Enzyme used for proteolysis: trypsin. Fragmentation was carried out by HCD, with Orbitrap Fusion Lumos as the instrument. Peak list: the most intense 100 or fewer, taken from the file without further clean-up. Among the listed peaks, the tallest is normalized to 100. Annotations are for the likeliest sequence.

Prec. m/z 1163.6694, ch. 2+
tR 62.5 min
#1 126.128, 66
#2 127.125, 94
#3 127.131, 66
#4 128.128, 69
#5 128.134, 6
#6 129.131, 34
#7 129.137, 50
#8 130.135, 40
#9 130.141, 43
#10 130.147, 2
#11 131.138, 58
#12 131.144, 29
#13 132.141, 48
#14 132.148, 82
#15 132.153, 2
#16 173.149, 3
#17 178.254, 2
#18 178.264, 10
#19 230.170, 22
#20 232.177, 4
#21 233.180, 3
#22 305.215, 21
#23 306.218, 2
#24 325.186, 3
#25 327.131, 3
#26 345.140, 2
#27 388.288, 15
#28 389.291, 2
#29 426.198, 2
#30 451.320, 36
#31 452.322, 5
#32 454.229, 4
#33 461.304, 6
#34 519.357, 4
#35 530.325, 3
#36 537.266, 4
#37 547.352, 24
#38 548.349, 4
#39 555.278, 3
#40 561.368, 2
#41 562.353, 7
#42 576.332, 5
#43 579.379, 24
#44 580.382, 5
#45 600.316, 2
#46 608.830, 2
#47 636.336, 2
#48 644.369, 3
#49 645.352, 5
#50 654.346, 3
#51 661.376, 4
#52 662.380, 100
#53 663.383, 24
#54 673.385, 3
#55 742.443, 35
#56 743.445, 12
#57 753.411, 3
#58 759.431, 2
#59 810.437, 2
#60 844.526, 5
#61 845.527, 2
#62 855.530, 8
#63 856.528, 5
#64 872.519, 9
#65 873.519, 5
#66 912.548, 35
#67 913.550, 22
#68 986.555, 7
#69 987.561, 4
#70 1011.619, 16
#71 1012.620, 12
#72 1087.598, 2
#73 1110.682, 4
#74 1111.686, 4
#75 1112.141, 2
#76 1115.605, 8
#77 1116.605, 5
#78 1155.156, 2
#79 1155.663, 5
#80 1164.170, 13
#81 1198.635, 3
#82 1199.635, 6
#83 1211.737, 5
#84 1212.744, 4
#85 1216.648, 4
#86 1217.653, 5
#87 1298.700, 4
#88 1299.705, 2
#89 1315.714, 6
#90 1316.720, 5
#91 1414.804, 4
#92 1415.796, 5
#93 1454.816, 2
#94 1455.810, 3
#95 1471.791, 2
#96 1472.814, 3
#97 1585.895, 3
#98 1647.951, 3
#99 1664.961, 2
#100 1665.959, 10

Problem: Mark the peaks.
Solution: y1 +K[TMTpro] (451.320), y2 +Q (579.379), y3 +Y (742.443), y4 +L (855.530), y5 +G (912.548), y6 +V (1011.619), y7 +V (1110.682), y8 +T (1211.737), y10 +NE (1454.816), y12 +PL (1664.961), b2 +NK[TMTpro] (547.352), b3 +D (662.380), b4 +P (759.431), b5 +L (872.519), b6 +N (986.555), b7 +E (1115.605), b8 +T (1216.648), b8^2+ (608.830), b9 +V (1315.714), b10 +V (1414.804), b11 +G (1471.791), y2-H2O (561.368), y2-NH3 (562.353), y12-NH3 (1647.951), b2-NH3 (530.325), b3-H2O (644.369), b3-NH3 (645.352), b8-H2O (1198.635), b8-NH3 (1199.635), b8-NH3^2+ (600.316), b9-NH3 (1298.700), a2 (519.357), a5 (844.526), parent-NH3^2+ (1155.156), internal PLN (325.186), internal NET-H2O (327.131), internal NET (345.140), internal PLNE (454.229), internal PLNET (555.278), internal PLNETV (654.346), tag ion (305.215), reporter ion (126.128), reporter ion (127.125), reporter ion (127.131), reporter ion (128.128), reporter ion (128.134), reporter ion (129.131), reporter ion (129.137), reporter ion (130.135), reporter ion (130.141), reporter ion (130.147), reporter ion (131.138), reporter ion (131.144), reporter ion (132.141), reporter ion (132.148), reporter ion (132.153), tag ion isotope (306.218), y1 isotope (452.322), y2 isotope (580.382), b3 isotope (663.383), y3 isotope (743.445), a5 isotope (845.527), y4 isotope (856.528), b5 isotope (873.519), y5 isotope (913.550), b6 isotope (987.561), y6 isotope (1012.620), y7 isotope (1111.686), b7 isotope (1116.605), parent-NH3^2+ isotope (1155.663), y8 isotope (1212.744), b8 isotope (1217.653), b9-NH3 isotope (1299.705), b9 isotope (1316.720), b10 isotope (1415.796), y10 isotope (1455.810)

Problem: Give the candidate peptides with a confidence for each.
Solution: NK[TMTpro]DPLNETVVGLYQK[TMTpro] [confident, 99%]

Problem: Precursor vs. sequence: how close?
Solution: The calculated value is m/z 1163.6667, and the resulting error is +2.3 ppm.

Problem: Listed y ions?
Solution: y1, y2, y3, y4, y5, y6, y7, y8, y10 and y12.

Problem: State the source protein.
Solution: Myosin-2 (Myh2, G3UW82), residues 600 to 614 (other genes whose proteins hold it: 6).

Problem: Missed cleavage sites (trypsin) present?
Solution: Missed cleavage count: 1; located after K2.